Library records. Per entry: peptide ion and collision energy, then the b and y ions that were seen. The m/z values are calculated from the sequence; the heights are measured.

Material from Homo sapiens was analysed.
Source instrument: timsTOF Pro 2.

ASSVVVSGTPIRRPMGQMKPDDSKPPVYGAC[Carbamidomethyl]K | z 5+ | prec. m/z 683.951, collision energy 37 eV
<peaks>
246.108; 461 [b3]
307.143; 213 [y2]
378.181; 188 [y3]
397.697; 427 [y7^2+]
435.202; 440 [y4]
446.223; 999 [y8^2+]
510.271; 414 [y9^2+]
543.314; 619 [b6]
553.787; 235 [y10^2+]
598.265; 521 [y5]
697.334; 90 [y6]
717.340; 363 [y13^2+]
781.388; 312 [y14^2+]
794.387; 589 [y7]
891.439; 333 [y8]
992.035; 47 [b19^2+]
998.552; 192 [b11]
1019.534; 286 [y9]
1106.566; 90 [y10]
1154.653; 94 [b12]
1310.754; 38 [b13]
</peaks>

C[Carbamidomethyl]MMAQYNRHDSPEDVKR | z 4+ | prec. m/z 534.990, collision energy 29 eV
<peaks>
259.158; 874 [y4^2+]
292.078; 702 [b2]
303.214; 492 [y2]
323.680; 999 [y5^2+]
372.206; 913 [y6^2+]
402.282; 273 [y3]
423.119; 375 [b3]
473.235; 476 [y8^2+]
494.156; 968 [b4]
517.309; 812 [y4]
646.352; 359 [y5]
654.258; 617 [b10^2+]
676.837; 624 [y11^2+]
697.774; 929 [b11^2+]
743.405; 390 [y6]
758.369; 445 [y12^2+]
822.398; 562 [y13^2+]
830.437; 546 [y7]
857.916; 734 [y14^2+]
868.335; 578 [b14^2+]
923.437; 531 [y15^2+]
945.464; 507 [y8]
</peaks>

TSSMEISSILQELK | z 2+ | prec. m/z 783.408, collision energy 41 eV
<peaks>
276.119; 655 [b3]
389.239; 554 [y3]
407.159; 269 [b4]
517.298; 437 [y4]
536.202; 999 [b5]
630.382; 739 [y5]
649.286; 479 [b6]
743.466; 856 [y6]
823.350; 453 [b8]
830.498; 160 [y7]
917.530; 705 [y8]
936.434; 453 [b9]
1030.614; 730 [y9]
1159.657; 537 [y10]
1290.697; 403 [y11]
1377.729; 420 [y12]
1419.704; 176 [b13]
</peaks>

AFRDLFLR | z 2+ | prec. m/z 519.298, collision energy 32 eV
<peaks>
375.214; 877 [b3]
435.271; 455 [y3]
490.241; 766 [b4]
548.355; 999 [y4]
603.325; 466 [b5]
663.382; 699 [y5]
750.393; 810 [b6]
819.484; 533 [y6]
863.477; 621 [b7]
</peaks>